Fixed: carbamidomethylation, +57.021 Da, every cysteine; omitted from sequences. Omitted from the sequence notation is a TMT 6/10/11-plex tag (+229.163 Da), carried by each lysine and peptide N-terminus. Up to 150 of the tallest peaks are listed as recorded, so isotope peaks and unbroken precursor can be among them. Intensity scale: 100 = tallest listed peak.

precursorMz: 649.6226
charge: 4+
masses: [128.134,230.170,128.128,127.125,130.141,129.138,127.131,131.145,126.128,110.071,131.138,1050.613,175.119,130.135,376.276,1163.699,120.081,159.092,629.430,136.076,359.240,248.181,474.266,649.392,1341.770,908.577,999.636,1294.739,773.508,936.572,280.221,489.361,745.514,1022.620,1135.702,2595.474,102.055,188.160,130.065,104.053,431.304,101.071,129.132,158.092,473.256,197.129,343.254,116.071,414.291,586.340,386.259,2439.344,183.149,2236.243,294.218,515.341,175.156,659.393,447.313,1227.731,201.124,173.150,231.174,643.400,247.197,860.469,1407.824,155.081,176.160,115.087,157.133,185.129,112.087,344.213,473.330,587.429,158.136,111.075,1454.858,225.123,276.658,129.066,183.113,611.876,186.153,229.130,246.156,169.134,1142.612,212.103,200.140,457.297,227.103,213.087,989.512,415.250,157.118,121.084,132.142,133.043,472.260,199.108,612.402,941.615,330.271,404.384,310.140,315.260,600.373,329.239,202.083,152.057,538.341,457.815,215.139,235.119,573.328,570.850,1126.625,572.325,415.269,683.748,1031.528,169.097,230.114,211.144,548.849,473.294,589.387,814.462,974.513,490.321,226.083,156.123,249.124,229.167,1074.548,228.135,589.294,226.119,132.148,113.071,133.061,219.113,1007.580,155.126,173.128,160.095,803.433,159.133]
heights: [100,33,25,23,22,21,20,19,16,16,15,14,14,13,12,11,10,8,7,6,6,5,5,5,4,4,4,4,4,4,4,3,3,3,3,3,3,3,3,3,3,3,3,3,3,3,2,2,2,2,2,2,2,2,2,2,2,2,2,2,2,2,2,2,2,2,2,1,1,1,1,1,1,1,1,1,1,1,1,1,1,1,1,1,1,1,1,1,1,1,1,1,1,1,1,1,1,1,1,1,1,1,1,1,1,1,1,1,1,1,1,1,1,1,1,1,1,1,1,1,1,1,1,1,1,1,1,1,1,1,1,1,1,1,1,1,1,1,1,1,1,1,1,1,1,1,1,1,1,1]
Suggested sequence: KWYNLMIQNKDDLAR
Assignment confidence: very high, 99%
Modifications: only the fixed ones | Chemical formula: C109[13C]12H194N27[15N]3O30S | Calculated monoisotopic mass: 2594.4611 Da | Share of listed intensity explained: 69% | Backbone bonds with an ion: 12 of 14 | Source protein: Succinate-semialdehyde dehydrogenase, mitochondrial (ALDH5A1, P51649) | Neutral mass: 2594.461 Da | Residues the ladder does not order: Q8-K10
Annotation: 101.071 is imm(Q), 104.053 is imm(M), 112.087 is imm(R-NH3), 126.128 is tag reporter, 127.125 is tag reporter, 127.131 is tag reporter, 128.128 is tag reporter, 128.134 is tag reporter, 129.132 is tag reporter, 129.138 is tag reporter, 130.135 is tag reporter, 130.141 is tag reporter, 131.138 is tag reporter, 131.145 is tag reporter, 132.142 is tag reporter isotope, 132.148 is tag reporter isotope, 136.076 is imm(Y), 158.092 is y1-NH3, 159.092 is imm(W), 160.095 is imm(W) isotope, 175.119 is y1, 229.130 is y2-NH3, 230.170 is whole tag, 231.174 is whole tag isotope, 246.156 is y2, 294.218 is b1++, 359.240 is y3, 472.260 is internal NLMI, 474.266 is y4, 587.429 is b1, 589.294 is y5, 745.514 is a2, 773.508 is b2, 908.577 is a3, 936.572 is b3, 1022.620 is a4, 1050.613 is b4, 1135.702 is a5, 1163.699 is b5, 1294.739 is b6, 1407.824 is b7, 2595.474 is prec

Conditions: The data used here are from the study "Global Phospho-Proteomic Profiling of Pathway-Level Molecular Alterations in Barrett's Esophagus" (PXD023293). Species: Homo sapiens. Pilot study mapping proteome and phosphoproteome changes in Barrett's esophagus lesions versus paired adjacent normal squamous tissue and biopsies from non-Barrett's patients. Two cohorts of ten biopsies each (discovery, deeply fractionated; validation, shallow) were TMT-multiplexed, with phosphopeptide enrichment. The sample: material: esophageal biopsy; multiplexed: Barrett's esophagus, paired adjacent normal and non-Barrett's control biopsies. Protease: trypsin. Instrument = Q Exactive HF-X. These are deconvoluted peaks, so an ion of higher charge, the precursor included, can appear at its 1+ m/z.